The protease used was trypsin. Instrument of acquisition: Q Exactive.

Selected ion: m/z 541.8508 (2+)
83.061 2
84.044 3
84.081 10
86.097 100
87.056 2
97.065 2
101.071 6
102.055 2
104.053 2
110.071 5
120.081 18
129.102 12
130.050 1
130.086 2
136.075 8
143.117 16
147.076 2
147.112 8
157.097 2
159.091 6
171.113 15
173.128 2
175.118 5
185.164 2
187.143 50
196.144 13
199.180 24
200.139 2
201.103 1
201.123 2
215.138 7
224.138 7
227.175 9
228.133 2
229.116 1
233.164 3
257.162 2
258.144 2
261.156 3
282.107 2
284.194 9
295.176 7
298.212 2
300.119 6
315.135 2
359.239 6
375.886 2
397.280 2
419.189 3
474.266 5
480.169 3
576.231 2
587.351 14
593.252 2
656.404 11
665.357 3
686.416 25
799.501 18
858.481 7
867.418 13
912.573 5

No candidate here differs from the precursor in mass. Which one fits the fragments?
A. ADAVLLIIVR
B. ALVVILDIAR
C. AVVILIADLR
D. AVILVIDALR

Answer: D
Series b and y, matched ions: 1 for A, 6 for B, 5 for C and 10 for D.

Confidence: 0.99
What each peak is: 175.118 = y1, 359.239 = y3, 474.266 = y4, 587.351 = y5, 686.416 = y6, 799.501 = y7, 912.573 = y8, 171.113 = b2, 284.194 = b3, 397.280 = b4, 143.117 = a2, 199.180 = IL-CO internal, 201.123 = ID-CO internal, 227.175 = IL internal, 229.116 = ID internal, 86.097 = immonium L/I